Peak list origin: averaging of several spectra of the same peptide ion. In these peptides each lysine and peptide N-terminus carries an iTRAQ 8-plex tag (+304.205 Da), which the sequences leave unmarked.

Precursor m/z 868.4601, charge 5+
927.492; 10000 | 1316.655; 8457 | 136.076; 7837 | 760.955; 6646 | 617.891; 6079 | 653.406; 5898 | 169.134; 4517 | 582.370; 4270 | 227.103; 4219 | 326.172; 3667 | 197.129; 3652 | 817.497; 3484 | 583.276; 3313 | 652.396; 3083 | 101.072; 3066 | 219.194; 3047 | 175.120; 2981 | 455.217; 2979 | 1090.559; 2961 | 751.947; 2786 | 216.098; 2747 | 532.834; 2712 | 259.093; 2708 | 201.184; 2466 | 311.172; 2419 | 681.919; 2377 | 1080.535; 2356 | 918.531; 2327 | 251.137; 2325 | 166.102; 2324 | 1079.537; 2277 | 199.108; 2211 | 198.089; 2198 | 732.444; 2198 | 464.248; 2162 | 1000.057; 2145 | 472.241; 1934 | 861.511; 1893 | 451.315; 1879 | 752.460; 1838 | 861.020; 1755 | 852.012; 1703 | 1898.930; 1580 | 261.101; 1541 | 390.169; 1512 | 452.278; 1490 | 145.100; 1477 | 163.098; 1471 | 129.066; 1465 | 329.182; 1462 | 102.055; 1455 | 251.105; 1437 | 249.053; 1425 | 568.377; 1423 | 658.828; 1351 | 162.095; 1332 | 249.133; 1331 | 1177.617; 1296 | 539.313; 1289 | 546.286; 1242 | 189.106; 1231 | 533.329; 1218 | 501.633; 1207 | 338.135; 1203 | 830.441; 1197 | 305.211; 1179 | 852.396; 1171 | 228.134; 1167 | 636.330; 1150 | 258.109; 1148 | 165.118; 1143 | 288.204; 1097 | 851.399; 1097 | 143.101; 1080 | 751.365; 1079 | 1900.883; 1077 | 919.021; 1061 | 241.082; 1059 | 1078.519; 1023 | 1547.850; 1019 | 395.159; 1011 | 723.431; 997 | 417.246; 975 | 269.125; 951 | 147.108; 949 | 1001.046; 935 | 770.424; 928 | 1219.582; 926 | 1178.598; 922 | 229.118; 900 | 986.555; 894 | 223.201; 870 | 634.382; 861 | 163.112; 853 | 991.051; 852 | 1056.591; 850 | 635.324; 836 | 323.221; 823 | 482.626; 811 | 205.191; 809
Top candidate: KGGVNVAAGTGISN(+0.98)YINTIPVEEQPEYPGNLELER
Certainty: 98%
Lower-ranked matches: none found
Modified residues: deamidation on N14
Formula: C177[13C]14H305N49[15N]2O63
Theoretical neutral mass: 4337.2641 Da
From protein: Pyruvate dehydrogenase E1 component (aceE, P0AFG8)
Position in protein: 46-80
Protein's organism: Escherichia coli
Assignments: 175.12: y1, 417.25: y3, 546.29: y4, 830.44: y7, 927.49: y8, 464.25: y8^2, 1090.56: y9, 1219.58: y10, 1316.66: y11, 658.83: y11^2, 1898.93: y16, 532.83: b5^2, 582.37: b6^2, 617.89: b7^2, 653.41: b8^2, 681.92: b9^2, 732.44: b10^2, 760.96: b11^2, 817.50: b12^2, 861.02: b13^2, 918.53: b14^2, 1000.06: b15^2, 1056.59: b16^2, 723.43: b10-H2O^2, 751.95: b11-H2O^2, 852.01: b13-H2O^2, 991.05: b15-H2O^2, 129.07: internal-AG, 169.13: internal-PV-CO, 197.13: internal-PV, 198.09: internal-NT-H2O, 199.11: internal-PE-CO, 216.10: internal-NT, 227.10: internal-PE, 228.13: internal-IN, 229.12: internal-VE, 241.08: internal-EE-H2O, 258.11: internal-EQ, 259.09: internal-EE, 269.13: internal-PGN, 311.17: internal-INT-H2O, 326.17: internal-PVE, 329.18: internal-INT, 390.17: internal-PEY, 455.22: internal-PVEE, 583.28: internal-PVEEQ, 101.07: Q immonium, 102.06: E immonium, 136.08: Y immonium, 305.21: cleaved tag, 533.33: b5^2 M+1, 752.46: b11-H2O^2 M+1, 861.51: b13^2 M+1, 919.02: b14^2 M+1

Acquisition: The sample derives from Escherichia coli. The method of fragmentation was HCD.